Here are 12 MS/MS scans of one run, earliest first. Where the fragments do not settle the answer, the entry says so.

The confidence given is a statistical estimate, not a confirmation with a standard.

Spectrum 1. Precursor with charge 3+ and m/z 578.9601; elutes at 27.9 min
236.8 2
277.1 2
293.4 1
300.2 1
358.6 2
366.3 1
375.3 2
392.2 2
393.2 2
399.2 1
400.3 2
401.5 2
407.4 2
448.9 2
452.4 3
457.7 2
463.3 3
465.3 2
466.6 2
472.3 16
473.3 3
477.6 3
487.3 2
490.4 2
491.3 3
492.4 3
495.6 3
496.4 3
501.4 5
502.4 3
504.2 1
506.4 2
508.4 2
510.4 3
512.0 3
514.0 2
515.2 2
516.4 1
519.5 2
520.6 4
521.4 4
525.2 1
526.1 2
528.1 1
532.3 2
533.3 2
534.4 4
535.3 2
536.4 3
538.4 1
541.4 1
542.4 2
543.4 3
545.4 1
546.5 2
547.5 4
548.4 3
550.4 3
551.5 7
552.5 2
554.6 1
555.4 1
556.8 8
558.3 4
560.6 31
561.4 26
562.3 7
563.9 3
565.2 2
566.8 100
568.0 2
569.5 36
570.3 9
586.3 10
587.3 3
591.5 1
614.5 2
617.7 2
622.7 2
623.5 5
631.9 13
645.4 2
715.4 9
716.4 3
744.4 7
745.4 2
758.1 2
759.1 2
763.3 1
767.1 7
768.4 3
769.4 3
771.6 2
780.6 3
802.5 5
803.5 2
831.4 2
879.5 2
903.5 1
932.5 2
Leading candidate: SNTDKVVSTSENPSIR picked at isotope +1 - very high, 99%
PTMs: none
Calculated monoisotopic mass: 1732.8592 Da
Fragment annotation:
mz,ion
472.3,y4
586.3,y5
715.4,y6
802.5,y7
645.4,b6
744.4,b7
831.4,b8
631.9,b12^2
473.3,y4 isotope
587.3,y5 isotope
745.4,b7 isotope
803.5,y7 isotope

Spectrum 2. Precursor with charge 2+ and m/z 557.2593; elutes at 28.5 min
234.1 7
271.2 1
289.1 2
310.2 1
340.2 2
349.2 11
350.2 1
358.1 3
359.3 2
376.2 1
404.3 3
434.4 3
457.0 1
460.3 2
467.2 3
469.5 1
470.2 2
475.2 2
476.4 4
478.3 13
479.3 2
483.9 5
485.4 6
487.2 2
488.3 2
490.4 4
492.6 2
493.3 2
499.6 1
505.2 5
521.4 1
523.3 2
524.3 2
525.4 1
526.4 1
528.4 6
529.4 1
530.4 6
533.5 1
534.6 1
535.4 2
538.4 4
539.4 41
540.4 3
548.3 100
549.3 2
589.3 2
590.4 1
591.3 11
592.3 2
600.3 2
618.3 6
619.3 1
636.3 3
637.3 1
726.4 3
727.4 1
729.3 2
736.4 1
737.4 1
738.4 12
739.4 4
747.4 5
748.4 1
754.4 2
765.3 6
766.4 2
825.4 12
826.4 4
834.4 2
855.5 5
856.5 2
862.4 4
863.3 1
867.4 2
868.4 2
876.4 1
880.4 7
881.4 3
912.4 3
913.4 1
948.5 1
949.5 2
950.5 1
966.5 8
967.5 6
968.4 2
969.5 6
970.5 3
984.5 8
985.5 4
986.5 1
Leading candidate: GSGSSFIEN[+0.9840]SK - high, 90%
PTMs: deamidation on N9
Calculated monoisotopic mass: 1112.4986 Da
Fragment annotation:
mz,ion
234.1,y2
349.2,y3
478.3,y4
591.3,y5
738.4,y6
825.4,y7
912.4,y8
969.5,y9
289.1,b4
636.3,b7
765.3,b8
880.4,b9
967.5,b10
358.1,b5-H2O
505.2,b6-H2O
618.3,b7-H2O
747.4,b8-H2O
862.4,b9-H2O
949.5,b10-H2O
548.3,precursor-H2O^2
350.2,y3 isotope
479.3,y4 isotope
592.3,y5 isotope
619.3,b7-H2O isotope
637.3,b7 isotope
739.4,y6 isotope
748.4,b8-H2O isotope
766.4,b8 isotope
826.4,y7 isotope
881.4,b9 isotope
913.4,y8 isotope
968.4,b10 isotope
970.5,y9 isotope

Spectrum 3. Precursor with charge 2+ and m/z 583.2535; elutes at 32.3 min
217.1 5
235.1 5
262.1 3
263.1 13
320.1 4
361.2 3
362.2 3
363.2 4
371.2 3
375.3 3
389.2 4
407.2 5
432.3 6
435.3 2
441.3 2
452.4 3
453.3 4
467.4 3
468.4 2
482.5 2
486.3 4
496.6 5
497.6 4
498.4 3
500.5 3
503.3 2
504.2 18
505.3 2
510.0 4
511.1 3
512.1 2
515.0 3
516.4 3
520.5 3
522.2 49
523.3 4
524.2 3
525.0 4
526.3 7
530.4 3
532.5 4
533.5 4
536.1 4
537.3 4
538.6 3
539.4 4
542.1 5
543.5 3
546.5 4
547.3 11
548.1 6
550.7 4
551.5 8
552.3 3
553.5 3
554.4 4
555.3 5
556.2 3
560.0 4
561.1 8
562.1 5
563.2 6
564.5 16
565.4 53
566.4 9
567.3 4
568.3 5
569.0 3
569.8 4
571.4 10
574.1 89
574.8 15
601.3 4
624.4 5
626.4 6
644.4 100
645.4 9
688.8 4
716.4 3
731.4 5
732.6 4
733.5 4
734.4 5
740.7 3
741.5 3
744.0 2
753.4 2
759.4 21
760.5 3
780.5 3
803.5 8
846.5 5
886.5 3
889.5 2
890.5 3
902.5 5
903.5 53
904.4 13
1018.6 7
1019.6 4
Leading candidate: FDGSDPN[+0.9840]GLDK - very high, 99%
PTMs: deamidation on N7
Calculated monoisotopic mass: 1164.4935 Da
Fragment annotation:
mz,ion
262.1,y2
375.3,y3
432.3,y4
547.3,y5
644.4,y6
759.4,y7
846.5,y8
903.5,y9
263.1,b2
320.1,b3
407.2,b4
522.2,b5
734.4,b7
389.2,b4-H2O
504.2,b5-H2O
601.3,b6-H2O
716.4,b7-H2O
574.1,precursor-H2O^2
505.3,b5-H2O isotope
523.3,b5 isotope
645.4,y6 isotope
760.5,y7 isotope

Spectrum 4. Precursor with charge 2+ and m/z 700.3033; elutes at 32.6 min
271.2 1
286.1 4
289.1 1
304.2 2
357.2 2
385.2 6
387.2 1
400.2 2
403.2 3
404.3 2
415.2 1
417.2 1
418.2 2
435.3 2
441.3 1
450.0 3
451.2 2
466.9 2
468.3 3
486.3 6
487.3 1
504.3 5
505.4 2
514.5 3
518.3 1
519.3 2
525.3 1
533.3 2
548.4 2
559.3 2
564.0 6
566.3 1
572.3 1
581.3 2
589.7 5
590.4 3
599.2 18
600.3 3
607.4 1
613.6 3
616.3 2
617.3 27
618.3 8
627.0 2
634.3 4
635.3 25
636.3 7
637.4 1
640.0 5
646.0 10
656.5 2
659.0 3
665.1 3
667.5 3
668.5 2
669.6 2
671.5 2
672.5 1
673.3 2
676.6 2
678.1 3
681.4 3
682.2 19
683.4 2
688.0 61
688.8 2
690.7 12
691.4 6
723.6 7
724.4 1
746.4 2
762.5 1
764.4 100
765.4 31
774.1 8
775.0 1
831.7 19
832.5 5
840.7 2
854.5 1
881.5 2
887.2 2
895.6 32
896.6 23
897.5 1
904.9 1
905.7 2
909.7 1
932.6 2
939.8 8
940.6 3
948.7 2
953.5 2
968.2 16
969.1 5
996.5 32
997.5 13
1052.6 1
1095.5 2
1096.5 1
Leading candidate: SDTVTMPTDEM[+15.9949]R picked at isotope +1 - high, 90%
PTMs: oxidation on M11
Calculated monoisotopic mass: 1397.5803 Da
Fragment annotation:
mz,ion
451.2,y3
764.4,y6
895.6,y7
996.5,y8
599.2,y10^2
403.2,b4
504.3,b5
635.3,b6
746.4,y6-H2O
286.1,b3-H2O
385.2,b4-H2O
486.3,b5-H2O
617.3,b6-H2O
690.7,precursor-H2O^2
487.3,b5-H2O isotope
505.4,b5 isotope
618.3,b6-H2O isotope
636.3,b6 isotope
765.4,y6 isotope
896.6,y7 isotope
997.5,y8 isotope

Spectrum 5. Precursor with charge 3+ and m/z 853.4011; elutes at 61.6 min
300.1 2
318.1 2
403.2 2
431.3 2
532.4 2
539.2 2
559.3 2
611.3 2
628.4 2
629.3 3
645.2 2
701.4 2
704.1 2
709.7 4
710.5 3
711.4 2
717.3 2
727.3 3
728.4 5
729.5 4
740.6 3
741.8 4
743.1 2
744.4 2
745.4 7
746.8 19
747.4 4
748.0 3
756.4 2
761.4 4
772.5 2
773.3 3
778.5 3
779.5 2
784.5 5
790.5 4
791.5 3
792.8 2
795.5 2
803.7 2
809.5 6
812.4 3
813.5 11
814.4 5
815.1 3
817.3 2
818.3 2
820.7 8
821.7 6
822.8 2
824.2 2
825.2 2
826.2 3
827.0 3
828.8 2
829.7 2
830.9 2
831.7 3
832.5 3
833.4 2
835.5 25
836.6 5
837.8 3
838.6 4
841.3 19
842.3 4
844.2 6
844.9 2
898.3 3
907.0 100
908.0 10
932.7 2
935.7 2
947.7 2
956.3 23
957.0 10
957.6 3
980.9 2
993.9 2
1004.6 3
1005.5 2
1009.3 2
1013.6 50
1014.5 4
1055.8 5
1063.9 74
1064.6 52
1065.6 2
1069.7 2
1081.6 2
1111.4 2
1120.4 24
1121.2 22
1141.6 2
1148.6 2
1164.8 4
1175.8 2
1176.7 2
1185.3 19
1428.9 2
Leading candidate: STEITNVNAFDLSDISESDKN[+0.9840]EK picked at isotope +1 - moderate, 65%
Fragment annotation:
mz,ion
907.0,y16^2
956.3,y17^2
1013.6,y18^2
1063.9,y19^2
1120.4,y20^2
1185.3,y21^2
318.1,b3
431.3,b4
745.4,b7
300.1,b3-H2O
628.4,b6-H2O
727.3,b7-H2O

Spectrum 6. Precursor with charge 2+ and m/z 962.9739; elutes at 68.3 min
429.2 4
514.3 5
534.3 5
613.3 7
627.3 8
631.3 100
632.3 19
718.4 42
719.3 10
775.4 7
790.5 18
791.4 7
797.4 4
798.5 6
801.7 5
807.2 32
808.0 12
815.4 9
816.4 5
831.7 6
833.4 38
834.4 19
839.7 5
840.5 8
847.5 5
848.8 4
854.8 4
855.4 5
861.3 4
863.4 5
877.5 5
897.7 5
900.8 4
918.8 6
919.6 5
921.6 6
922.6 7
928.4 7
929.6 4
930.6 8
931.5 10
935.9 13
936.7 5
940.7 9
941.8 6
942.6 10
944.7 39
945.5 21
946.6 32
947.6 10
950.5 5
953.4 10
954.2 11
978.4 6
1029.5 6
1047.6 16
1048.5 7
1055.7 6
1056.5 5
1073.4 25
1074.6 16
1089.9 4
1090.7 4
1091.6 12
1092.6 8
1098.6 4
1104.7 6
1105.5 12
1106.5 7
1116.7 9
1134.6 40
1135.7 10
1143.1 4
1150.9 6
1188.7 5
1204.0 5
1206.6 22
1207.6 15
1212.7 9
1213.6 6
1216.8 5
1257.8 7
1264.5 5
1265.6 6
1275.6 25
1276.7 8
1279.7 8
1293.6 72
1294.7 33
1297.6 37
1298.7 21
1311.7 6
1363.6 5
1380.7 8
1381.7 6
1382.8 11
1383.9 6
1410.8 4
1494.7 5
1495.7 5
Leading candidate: VVAEDIYSTIDSPPFDR picked at isotope +1 - very high, 99%
PTMs: none
Calculated monoisotopic mass: 1922.9262 Da
Fragment annotation:
mz,ion
534.3,y4
631.3,y5
718.4,y6
833.4,y7
946.6,y8
1047.6,y9
1134.6,y10
1297.6,y11
1410.8,y12
863.4,y15^2
514.3,b5
627.3,b6
790.5,b7
877.5,b8
978.4,b9
1091.6,b10
1206.6,b11
1293.6,b12
613.3,y5-H2O
815.4,y7-H2O
928.4,y8-H2O
1029.5,y9-H2O
1275.6,b12-H2O
950.5,a9
953.4,precursor-H2O^2
632.3,y5 isotope
719.3,y6 isotope
791.4,b7 isotope
834.4,y7 isotope
947.6,y8 isotope
1048.5,y9 isotope
1092.6,b10 isotope
1135.7,y10 isotope
1207.6,b11 isotope
1276.7,b12-H2O isotope
1294.7,b12 isotope
1298.7,y11 isotope

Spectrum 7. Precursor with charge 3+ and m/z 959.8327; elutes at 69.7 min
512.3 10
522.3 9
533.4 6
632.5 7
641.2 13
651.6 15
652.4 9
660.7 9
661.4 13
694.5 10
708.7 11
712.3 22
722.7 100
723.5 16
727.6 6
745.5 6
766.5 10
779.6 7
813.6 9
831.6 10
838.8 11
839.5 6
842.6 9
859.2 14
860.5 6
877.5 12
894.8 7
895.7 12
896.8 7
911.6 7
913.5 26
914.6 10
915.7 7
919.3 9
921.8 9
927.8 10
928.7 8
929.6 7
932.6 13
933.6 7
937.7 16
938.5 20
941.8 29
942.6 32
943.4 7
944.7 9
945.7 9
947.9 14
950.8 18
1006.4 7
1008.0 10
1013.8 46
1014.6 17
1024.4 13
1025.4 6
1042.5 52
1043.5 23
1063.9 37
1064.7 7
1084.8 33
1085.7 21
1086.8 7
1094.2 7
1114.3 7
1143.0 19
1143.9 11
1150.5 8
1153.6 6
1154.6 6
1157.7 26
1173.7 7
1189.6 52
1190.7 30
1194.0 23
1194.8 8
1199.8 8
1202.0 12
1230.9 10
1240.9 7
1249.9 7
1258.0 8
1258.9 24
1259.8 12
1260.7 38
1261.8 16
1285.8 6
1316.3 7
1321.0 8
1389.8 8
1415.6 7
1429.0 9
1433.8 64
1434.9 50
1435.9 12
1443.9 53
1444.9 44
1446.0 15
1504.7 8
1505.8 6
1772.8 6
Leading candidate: LDDAYITANKNTIPFDPN[+0.9840]GALVTSGIR - moderate, 65%; else LDDAYITANKNTIPFDPNGALVTSGIR picked at isotope +1 - very low, 15%
The extra dalton could be deamidation or an isotope peak.
Fragment annotation under the best match:
mz,ion
533.4,y5
632.5,y6
745.5,y7
722.7,y14^2
779.6,y15^2
1008.0,y19^2
1094.2,y21^2
1433.8,b13
945.7,b17^2
727.6,y7-H2O
1316.3,y25-H2O^2
708.7,b13-H2O^2
1434.9,b13 isotope

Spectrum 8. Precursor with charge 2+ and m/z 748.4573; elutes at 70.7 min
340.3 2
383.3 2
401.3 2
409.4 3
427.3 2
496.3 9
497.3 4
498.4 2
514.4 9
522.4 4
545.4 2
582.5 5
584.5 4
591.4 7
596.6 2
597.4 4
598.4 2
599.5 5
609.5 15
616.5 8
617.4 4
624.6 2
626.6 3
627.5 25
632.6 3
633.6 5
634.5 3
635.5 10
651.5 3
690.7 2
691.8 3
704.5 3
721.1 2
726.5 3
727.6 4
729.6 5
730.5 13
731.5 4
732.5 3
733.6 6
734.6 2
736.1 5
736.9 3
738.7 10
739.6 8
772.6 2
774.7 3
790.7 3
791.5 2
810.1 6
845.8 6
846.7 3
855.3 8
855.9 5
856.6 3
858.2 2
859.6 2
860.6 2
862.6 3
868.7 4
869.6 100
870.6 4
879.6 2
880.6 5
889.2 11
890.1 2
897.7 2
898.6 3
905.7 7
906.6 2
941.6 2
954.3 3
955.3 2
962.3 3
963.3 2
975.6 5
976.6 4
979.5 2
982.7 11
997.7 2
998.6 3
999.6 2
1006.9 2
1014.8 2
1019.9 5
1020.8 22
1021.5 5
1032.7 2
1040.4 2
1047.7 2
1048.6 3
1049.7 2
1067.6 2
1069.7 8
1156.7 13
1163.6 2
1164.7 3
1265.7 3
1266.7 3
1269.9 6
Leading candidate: ILLSSLPGVAVN[+0.9840]AIK - moderate, 80%
Fragment annotation:
mz,ion
545.4,y5
616.5,y6
869.6,y9
982.7,y10
1069.7,y11
1156.7,y12
1269.9,y13
635.5,y13^2
340.3,b3
514.4,b5
627.5,b6
880.6,b9
409.4,b4-H2O
496.3,b5-H2O
609.5,b6-H2O
862.6,b9-H2O
1032.7,b11-H2O
617.4,y6 isotope
870.6,y9 isotope

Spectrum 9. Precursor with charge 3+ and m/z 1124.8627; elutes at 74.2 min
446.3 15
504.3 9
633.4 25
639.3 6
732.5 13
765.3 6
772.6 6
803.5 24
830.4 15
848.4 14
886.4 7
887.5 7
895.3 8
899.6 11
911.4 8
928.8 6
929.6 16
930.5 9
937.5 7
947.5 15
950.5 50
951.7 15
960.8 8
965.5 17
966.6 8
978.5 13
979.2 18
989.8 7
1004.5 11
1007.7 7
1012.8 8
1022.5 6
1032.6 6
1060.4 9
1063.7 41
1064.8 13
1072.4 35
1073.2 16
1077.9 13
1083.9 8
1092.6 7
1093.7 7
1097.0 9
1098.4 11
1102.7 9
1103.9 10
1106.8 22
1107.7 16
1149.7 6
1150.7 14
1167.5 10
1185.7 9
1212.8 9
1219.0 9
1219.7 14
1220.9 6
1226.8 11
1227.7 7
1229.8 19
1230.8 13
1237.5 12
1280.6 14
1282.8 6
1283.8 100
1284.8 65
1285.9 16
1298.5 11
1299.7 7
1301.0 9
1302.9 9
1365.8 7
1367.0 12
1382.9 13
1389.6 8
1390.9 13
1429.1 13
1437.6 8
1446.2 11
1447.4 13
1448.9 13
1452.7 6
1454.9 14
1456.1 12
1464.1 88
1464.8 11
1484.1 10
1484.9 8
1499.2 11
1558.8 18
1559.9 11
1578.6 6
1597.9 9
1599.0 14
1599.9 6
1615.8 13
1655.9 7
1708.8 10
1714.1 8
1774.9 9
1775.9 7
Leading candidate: DKNSVEVTENLPTAVQEENFDIMEYTNNK picked at isotope +1 - low, 50%; else DKNSVEVTENLPTAVQEEN[+0.9840]FDIMEYTNNK - very low, 10%
The extra dalton could be deamidation or an isotope peak.
Fragment annotation under the best match:
mz,ion
639.3,y5
899.6,y7
1774.9,y14
937.5,y15^2
1072.4,y18^2
1185.7,y20^2
1301.0,y22^2
1464.1,y25^2
772.6,b7
1229.8,b11
1597.9,b15
1237.5,b22^2
1302.9,b23^2
1367.0,b24^2
1448.9,b25^2
1230.8,b11 isotope
1775.9,y14 isotope

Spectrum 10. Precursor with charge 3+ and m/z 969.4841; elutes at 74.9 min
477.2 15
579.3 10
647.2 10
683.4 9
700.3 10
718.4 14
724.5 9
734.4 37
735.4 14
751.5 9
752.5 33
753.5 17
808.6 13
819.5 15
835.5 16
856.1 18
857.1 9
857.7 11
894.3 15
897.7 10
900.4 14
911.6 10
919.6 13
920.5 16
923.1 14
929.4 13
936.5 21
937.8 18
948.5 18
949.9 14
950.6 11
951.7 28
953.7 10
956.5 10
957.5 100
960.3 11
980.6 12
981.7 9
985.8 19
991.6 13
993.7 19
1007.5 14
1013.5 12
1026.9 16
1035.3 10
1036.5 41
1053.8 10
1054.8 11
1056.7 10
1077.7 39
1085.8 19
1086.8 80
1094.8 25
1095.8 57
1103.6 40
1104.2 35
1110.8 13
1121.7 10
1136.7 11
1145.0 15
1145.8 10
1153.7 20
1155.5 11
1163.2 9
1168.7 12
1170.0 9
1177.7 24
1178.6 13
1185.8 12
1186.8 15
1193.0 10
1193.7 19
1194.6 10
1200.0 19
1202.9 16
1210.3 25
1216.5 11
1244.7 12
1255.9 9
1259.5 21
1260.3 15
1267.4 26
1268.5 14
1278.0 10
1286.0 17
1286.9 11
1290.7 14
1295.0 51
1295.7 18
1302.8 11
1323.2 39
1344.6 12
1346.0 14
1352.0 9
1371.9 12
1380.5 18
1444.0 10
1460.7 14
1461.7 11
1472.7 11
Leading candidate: MAVANNVPADIFKVELGEATTPEM[+15.9949]VDK picked at isotope +1 - very high, 98%
PTMs: oxidation on M24
Calculated monoisotopic mass: 2904.4249 Da
Fragment annotation:
mz,ion
734.4,y6
835.5,y7
936.5,y8
1007.5,y9
1136.7,y10
1193.7,y11
718.4,y13^2
1103.6,y20^2
1210.3,y22^2
1267.4,y23^2
1302.8,y24^2
700.3,b7
985.8,b19^2
1036.5,b20^2
1086.8,b21^2
1200.0,b23^2
1380.5,b26^2
1077.7,b21-H2O^2
735.4,y6 isotope
1194.6,y11 isotope

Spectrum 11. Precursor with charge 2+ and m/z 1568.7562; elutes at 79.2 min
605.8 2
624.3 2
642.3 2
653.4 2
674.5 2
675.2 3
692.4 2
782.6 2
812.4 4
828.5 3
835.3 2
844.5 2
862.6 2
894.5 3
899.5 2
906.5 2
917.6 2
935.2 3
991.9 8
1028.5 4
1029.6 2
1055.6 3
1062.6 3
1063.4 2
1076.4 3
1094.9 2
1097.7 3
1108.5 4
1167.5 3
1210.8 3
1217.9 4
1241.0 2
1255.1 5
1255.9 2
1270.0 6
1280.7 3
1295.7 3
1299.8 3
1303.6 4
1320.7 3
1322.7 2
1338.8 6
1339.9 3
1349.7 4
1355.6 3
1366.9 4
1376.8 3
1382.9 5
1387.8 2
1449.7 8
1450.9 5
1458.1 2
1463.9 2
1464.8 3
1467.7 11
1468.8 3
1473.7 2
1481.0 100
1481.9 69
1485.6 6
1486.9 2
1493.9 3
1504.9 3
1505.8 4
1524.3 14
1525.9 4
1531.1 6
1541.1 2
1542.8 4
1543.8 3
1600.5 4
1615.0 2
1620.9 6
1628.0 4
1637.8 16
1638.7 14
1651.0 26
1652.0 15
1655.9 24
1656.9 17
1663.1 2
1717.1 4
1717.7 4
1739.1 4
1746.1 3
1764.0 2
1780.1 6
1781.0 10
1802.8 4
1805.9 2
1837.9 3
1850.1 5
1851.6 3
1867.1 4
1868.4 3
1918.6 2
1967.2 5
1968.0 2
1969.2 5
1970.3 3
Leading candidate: NFDSEVLEYATSEGIPELLEALQNYYK picked at isotope +1 - high, 90%
PTMs: none
Calculated monoisotopic mass: 3134.4972 Da
Fragment annotation:
mz,ion
828.5,y6
899.5,y7
1028.5,y8
1481.0,y12
1651.0,y14
1780.1,y15
1867.1,y16
692.4,b6
1097.7,b9
1542.8,b14
1655.9,b15
1366.9,y11-NH3
1463.9,y12-NH3
1850.1,y16-NH3
674.5,b6-H2O
917.6,b8-NH3
1338.8,b12-H2O
1467.7,b13-H2O
1525.9,b14-NH3
1637.8,b15-H2O
1029.6,y8 isotope
1481.9,y12 isotope
1543.8,b14 isotope
1638.7,b15-H2O isotope
1652.0,y14 isotope
1656.9,b15 isotope

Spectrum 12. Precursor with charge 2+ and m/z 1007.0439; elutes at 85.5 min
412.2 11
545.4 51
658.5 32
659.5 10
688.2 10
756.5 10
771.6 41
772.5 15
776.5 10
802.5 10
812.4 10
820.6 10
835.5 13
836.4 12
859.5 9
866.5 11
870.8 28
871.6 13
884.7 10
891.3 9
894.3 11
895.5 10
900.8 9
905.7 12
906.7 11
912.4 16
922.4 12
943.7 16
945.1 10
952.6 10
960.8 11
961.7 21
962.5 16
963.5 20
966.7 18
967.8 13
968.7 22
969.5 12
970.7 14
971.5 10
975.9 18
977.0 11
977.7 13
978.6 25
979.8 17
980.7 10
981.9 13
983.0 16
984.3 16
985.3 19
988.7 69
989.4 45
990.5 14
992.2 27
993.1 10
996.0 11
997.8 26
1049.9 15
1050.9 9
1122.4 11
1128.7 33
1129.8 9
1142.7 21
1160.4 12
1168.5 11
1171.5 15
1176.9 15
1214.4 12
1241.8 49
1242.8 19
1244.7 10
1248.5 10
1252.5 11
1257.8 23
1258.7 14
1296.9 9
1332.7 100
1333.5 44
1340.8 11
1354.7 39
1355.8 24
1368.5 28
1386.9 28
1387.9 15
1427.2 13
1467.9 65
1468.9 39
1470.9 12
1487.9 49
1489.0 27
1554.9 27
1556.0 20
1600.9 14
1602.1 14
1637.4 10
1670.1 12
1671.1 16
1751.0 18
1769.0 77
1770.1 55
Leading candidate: GGALLITEEEEVLISDVPK picked at isotope +1 - very high, 99%
PTMs: none
Calculated monoisotopic mass: 2011.0725 Da
Fragment annotation:
mz,ion
545.4,y5
658.5,y6
771.6,y7
870.8,y8
1128.7,y10
1257.8,y11
1386.9,y12
1487.9,y13
1600.9,y14
884.7,b9
1142.7,b11
1241.8,b12
1354.7,b13
1467.9,b14
1554.9,b15
1769.0,b17
866.5,b9-H2O
1751.0,b17-H2O
997.8,precursor-H2O^2
659.5,y6 isotope
772.5,y7 isotope
871.6,y8 isotope
1129.8,y10 isotope
1242.8,b12 isotope
1258.7,y11 isotope
1355.8,b13 isotope
1387.9,y12 isotope
1468.9,b14 isotope
1489.0,y13 isotope
1556.0,b15 isotope
1602.1,y14 isotope
1770.1,b17 isotope

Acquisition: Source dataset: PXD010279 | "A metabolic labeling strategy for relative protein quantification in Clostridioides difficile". Taxonomy: Clostridioides difficile 630. Experimental condition: strain: 630Δerm; material: cells; extract: cytosolic protein fraction; medium: brain heart infusion (BHI) complex medium; time: late exponential phase; internal standard: 15N-labelled cells grown on 15N-CDCM. Protein digestion was performed with trypsin. Instrument = LTQ Orbitrap Velos; fragmentation = CID. Fragment tolerance: 0.5 m/z.